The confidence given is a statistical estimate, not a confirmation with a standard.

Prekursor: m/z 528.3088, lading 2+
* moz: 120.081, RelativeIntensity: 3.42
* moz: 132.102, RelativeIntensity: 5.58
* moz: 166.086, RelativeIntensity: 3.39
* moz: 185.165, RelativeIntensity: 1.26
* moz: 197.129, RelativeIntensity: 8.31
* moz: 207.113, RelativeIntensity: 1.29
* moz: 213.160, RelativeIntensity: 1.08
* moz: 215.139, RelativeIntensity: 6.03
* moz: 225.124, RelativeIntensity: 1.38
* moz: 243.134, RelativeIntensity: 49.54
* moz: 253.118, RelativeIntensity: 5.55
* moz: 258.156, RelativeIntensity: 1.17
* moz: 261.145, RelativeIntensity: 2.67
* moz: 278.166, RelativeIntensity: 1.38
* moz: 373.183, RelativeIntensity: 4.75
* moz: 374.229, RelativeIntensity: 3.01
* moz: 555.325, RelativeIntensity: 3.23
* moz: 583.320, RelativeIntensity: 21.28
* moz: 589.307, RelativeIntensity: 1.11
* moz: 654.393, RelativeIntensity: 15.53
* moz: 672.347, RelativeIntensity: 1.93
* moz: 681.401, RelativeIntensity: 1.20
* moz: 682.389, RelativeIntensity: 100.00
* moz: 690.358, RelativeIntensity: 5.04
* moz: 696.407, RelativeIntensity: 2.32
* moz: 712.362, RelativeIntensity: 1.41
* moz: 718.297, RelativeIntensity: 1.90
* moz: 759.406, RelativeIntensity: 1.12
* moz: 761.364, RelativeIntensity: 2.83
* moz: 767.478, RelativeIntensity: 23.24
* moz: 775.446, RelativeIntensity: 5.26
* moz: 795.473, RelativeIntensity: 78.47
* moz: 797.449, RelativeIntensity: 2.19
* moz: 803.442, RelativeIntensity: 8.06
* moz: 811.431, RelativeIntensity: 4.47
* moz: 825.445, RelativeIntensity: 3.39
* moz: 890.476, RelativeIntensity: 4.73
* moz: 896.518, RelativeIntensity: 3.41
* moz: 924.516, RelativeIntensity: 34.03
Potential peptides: {"TRDPLVIEL": 0.99}
Modifications: none
Elemental formula: C47H82N12O15
Error: +0.7 ppm
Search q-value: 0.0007
Protein match: Peptidyl-prolyl cis-trans isomerase FKBP11 (FKBP11, Q9NYL4)
Position in protein: 79-87
Organism: Homo sapiens
Order not shown by the fragments: T1-R2, P4-L5
Fragment matches: y1+ at 132.102, internal LV-CO at 185.165, internal LV at 213.160, y2-H2O+ at 243.134, b2+ at 258.156, y2+ at 261.145, b3+ at 373.183, y3+ at 374.229, a5+ at 555.325, b5+ at 583.320, a6+ at 654.393, b6+ at 682.389, a7+ at 767.478, b7+ at 795.473, a8+ at 896.518, b8+ at 924.516

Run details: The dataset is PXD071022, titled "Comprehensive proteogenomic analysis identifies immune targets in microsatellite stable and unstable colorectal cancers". The material is from Homo sapiens. Sample details: material: primary tumor tissue (colon); clinical group: colorectal adenocarcinoma; extract: HLA class I peptides (W6/32 immunoprecipitation). Keep in mind that nobody digested this sample with a protease before measuring it. Mass spectrometer used: Orbitrap Ascend.